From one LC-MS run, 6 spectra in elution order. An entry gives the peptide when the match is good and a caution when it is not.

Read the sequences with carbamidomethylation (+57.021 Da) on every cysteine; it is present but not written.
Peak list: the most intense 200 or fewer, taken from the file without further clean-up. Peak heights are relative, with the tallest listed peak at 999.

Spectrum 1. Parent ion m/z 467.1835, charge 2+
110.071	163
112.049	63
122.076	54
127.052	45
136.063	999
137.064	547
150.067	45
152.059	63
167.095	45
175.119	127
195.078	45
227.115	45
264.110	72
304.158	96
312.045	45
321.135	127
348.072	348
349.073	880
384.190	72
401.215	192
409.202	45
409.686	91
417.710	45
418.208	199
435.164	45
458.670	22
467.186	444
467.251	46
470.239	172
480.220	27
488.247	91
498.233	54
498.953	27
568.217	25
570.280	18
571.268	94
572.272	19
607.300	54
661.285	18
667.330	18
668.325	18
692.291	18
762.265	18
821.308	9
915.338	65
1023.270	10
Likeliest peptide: GNGHS(+79.97)PER
Conf.: confident, 99%
Alternatives: -
Modifications: phosphorylation on S5; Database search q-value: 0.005; Precursor neutral mass: 932.352 Da
Peak annotations:
y3: 401.215
y4-H3PO4: 470.239
immonium H: 110.071
y1: 175.119
y2: 304.158
y3-NH3: 384.190
y5-H3PO4: 607.300
y4: 568.217
p-NH3^2: 458.670

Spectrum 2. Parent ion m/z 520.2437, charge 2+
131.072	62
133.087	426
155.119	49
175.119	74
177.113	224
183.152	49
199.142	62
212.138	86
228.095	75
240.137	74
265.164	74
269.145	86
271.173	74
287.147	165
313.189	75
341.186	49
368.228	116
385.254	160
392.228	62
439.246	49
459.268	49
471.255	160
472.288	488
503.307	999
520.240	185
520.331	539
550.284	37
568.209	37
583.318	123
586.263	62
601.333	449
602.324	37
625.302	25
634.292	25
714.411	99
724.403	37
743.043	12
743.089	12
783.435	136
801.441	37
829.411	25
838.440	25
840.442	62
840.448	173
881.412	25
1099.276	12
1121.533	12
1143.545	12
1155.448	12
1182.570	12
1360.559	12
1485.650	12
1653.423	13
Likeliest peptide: TGS(+79.97)LESPLR
Conf.: confident, 99%
Alternatives: -
Modifications: phosphorylation on S3; Precursor neutral mass: 1038.473 Da
Peak annotations:
y4: 472.288
y5: 601.333
y8-H3PO4: 840.448
y3: 385.254
p-H3PO4^2: 471.255
y7-H3PO4: 783.435
y5-H2O: 583.318
y3-NH3: 368.228
y6: 714.411
b3-H3PO4: 228.095
y1: 175.119
y2-NH3: 271.173
y7-H3PO4^2: 392.228
b4-H3PO4: 341.186
b5: 568.209
y7: 881.412

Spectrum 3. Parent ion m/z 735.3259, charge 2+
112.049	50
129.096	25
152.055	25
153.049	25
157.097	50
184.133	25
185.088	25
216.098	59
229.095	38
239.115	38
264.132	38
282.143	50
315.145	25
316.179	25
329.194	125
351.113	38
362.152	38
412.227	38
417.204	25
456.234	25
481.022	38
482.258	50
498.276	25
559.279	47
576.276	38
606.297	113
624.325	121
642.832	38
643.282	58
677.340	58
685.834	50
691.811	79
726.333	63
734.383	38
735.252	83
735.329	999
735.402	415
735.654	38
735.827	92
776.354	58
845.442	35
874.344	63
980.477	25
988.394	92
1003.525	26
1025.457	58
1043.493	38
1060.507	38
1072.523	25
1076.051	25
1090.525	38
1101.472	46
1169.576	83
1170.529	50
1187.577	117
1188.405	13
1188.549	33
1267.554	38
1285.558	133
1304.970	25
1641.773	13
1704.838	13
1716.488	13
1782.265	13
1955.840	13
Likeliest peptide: SPPSLNSFGSS(+79.97)PGR
Conf.: tentative, 55%
Alternatives: SPPSLNSFGS(+79.97)SPGR [doubtful, 25%]; SPPSLNS(+79.97)FGSSPGR [doubtful, 15%]
Too few site-determining ions to place the modification firmly.
Precursor neutral mass: 1468.637 Da
Peak annotations (best match):
p^2: 735.329
y12: 1285.558
y3: 329.194
y12-H3PO4: 1187.577
y9: 988.394
p^2 isotope: 735.827
y13^2: 691.811
y8: 874.344
y12^2: 643.282
a2: 157.097
b3: 282.143
b5: 482.258
y10: 1101.472
b3-H2O: 264.132
b11-H3PO4: 1043.493
y11-H3PO4: 1090.525
y12-H2O: 1267.554

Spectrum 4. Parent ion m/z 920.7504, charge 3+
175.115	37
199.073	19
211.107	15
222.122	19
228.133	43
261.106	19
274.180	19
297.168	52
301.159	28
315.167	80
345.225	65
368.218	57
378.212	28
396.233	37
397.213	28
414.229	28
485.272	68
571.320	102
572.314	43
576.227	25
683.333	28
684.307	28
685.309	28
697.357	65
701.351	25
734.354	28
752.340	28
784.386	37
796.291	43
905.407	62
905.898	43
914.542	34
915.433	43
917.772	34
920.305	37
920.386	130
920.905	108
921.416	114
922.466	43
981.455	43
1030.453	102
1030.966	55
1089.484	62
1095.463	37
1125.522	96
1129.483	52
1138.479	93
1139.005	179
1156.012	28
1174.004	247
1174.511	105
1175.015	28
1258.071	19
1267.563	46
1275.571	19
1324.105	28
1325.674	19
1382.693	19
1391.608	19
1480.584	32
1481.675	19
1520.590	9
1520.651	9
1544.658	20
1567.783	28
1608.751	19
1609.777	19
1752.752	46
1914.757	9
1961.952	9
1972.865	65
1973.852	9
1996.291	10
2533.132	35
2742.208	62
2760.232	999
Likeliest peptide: LNSVASESYGSGGAGYQLSHGS(+79.97)PEAVR
Conf.: fairly confident, 95%
Alternatives: -
Modifications: phosphorylation on S22; Precursor neutral mass: 2759.229 Da
Peak annotations:
p: 2760.232
y23^2: 1174.004
y23^2 isotope: 1174.511
y5: 571.320
y20^2: 1030.453
y22^2: 1138.479
b3: 315.167
b5: 485.272
y3: 345.225
y7-H3PO4: 697.357
y19: 1972.865
y18^2: 905.407
y22-H3PO4^2: 1089.484
y22-H2O^2: 1129.483
y17: 1752.752
b2: 228.133
b6: 572.314
y20-H3PO4^2: 981.455
y16-H3PO4^2: 784.386
b22^2: 1095.463
y25: 2533.132
b4-NH3: 397.213
b4: 414.229
b7-H2O: 683.333
b7-NH3: 684.307
y23^2 2nd isotope: 1175.015
y16-H3PO4: 1567.783
b7: 701.351
y25-H2O^2: 1258.071
y12-H3PO4: 1325.674
y13-H3PO4: 1382.693
y15: 1608.751
b2-NH3: 211.107
y20-H3PO4: 1961.952
y19 isotope: 1973.852

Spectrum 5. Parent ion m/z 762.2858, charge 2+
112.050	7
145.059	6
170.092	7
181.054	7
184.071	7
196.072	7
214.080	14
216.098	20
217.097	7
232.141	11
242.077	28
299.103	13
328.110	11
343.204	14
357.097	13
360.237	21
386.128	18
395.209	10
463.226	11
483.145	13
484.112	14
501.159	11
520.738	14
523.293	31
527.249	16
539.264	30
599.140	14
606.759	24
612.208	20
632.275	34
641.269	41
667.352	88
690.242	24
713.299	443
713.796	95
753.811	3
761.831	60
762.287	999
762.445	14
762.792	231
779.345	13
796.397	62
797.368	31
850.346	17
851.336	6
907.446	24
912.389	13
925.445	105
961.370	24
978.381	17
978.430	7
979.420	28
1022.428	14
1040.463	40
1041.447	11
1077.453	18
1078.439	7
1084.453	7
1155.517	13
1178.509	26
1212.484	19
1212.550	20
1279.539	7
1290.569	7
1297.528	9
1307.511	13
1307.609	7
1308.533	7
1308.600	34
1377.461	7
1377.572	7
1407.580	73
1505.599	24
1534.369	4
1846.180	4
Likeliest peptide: SGS(+79.97)GDDEEGSYGRK
Conf.: confident, 98%
Alternatives: -
Modifications: phosphorylation on S3; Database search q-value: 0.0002; Precursor neutral mass: 1522.557 Da
Peak annotations:
p^2: 762.287
p-H3PO4^2: 713.299
p^2 isotope: 762.792
y8: 925.445
p-H3PO4^2 isotope: 713.796
y6: 667.352
y7: 796.397
y12-H3PO4^2: 641.269
y9: 1040.463
y4: 523.293
y11^2: 606.759
y8-H2O: 907.446
y3: 360.237
b5-H3PO4: 386.128
b3-H3PO4: 214.080
y3-NH3: 343.204
b5: 484.112
y9^2: 520.738
b6: 599.140
y10: 1155.517
y8^2: 463.226
b6-H3PO4: 501.159
b13: 1377.461
b2: 145.059

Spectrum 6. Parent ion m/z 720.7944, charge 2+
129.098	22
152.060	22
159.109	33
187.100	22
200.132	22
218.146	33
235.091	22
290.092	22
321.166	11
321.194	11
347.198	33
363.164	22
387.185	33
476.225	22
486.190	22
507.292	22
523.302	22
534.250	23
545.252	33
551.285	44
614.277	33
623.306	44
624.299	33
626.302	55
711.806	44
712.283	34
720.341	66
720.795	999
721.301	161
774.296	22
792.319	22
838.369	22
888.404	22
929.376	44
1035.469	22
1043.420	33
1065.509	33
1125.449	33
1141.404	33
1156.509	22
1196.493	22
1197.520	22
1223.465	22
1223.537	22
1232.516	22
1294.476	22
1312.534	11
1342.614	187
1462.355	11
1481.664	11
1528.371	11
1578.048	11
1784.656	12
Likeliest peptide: SVLNHSCS(+79.97)EEAK
Conf.: leaning, 70%
Alternatives: SVLNHS(+79.97)CSEEAK [doubtful, 30%]
Too few site-determining ions to place the modification firmly.
Precursor neutral mass: 1439.574 Da
Peak annotations (best match):
p^2: 720.795
p^2 isotope: 721.301
b5: 551.285
y8-H3PO4: 929.376
p-NH3^2: 712.283
y2: 218.146
y3: 347.198
y5-H3PO4: 545.252
y9-H3PO4: 1043.420
b10-H3PO4: 1125.449
y9: 1141.404
a5: 523.302
y7-H3PO4: 792.319
y10-H3PO4: 1156.509
b11-H3PO4: 1196.493
b11: 1294.476

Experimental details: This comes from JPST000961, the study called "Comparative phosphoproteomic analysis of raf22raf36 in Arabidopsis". The sample originates from Arabidopsis thaliana. The study examines how the Raf-like kinases Raf36 and Raf22, which act downstream of SnRK2 kinases, shape abscisic acid (ABA) signalling in Arabidopsis. Phosphoproteomes of wild-type and raf22raf36-1 double mutant plants were compared to find proteins phosphorylated downstream of these kinases. Phosphopeptide-enriched protein digests from Arabidopsis plants analysed by LC-MS/MS on a TripleTOF 5600. Enzyme used for proteolysis: trypsin. The instrument was TripleTOF 5600.